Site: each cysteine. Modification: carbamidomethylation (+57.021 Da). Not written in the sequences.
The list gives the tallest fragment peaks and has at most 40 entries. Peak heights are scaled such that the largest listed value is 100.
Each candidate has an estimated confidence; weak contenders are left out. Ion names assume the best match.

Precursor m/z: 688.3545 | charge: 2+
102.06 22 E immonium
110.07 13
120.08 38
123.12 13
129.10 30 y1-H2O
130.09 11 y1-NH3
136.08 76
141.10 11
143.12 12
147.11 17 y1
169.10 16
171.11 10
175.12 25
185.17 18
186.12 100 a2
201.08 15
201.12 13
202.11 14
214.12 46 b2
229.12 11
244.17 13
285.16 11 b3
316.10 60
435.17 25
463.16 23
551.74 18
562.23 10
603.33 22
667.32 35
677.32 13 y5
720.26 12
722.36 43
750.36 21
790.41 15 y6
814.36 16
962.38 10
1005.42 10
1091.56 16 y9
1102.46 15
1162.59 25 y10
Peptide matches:
1. NVAGMIINWTEK | fairly confident
Formula: C61H98N16O18S | Theoretical neutral mass: 1374.6966 Da | Intensity explained: 33% | Bond coverage: 5 of 11

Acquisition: The digesting enzyme was trypsin. Note that the data were acquired on Q Exactive HF-X with HCD fragmentation.